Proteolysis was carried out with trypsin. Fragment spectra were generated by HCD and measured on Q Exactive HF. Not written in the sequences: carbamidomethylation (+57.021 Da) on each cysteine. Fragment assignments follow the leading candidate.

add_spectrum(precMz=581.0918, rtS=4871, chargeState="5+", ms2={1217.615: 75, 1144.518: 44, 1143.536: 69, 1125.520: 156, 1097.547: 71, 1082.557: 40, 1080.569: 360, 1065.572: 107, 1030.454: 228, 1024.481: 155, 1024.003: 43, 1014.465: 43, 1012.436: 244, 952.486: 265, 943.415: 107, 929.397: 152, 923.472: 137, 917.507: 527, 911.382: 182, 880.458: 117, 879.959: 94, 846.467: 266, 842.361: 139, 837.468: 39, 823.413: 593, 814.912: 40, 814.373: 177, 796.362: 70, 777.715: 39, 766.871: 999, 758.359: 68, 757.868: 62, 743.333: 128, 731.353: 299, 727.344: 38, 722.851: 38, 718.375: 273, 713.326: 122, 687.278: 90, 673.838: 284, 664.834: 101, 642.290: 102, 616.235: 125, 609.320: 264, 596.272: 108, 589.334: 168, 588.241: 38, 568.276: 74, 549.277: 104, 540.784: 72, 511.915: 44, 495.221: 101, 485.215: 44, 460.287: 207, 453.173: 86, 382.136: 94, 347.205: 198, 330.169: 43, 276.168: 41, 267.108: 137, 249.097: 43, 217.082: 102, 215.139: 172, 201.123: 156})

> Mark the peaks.
201.123 is internal SL; 215.139 is b(2); 217.082 is internal TD; 249.097 is internal EH-H2O; 267.108 is internal EH; 276.168 is y(2); 330.169 is b(3); 347.205 is y(3); 382.136 is internal DEH; 453.173 is internal ADEH; 460.287 is y(4); 485.215 is internal EHFA; 495.221 is internal DLEH; 540.784 is y(9)++; 549.277 is y(14)+++; 589.334 is y(5); 609.320 is y(10)++; 664.834 is y(11)-H2O++; 673.838 is y(11)++; 718.375 is y(6); 731.353 is y(12)++; 757.868 is y(13)-H2O++; 758.359 is y(13)-NH3++; 766.871 is y(13)++; 823.413 is y(14)++; 846.467 is y(7); 879.959 is y(15)++; 880.458 is y(15)++ isotope; 917.507 is y(8); 923.472 is y(16)++; 1080.569 is y(9); 1125.520 is b(10)-H2O; 1143.536 is b(10); 1217.615 is y(10)

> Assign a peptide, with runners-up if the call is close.
1. ITDLEHFAESLIADEHYAKEEIATR [near certain, 99%]

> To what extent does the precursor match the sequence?
By calculation the m/z is 581.0911, which means an error of +1.2 ppm.

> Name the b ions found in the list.
b2, b3 and b10.

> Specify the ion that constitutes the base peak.
You are looking at y(13)++ at m/z 766.871, which corresponds to the last 13 residues (ADEHYAKEEIATR), charge 2+.

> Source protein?
Spectrin alpha chain, erythrocytic 1 (SPTA1, P02549), residues 1450 to 1474.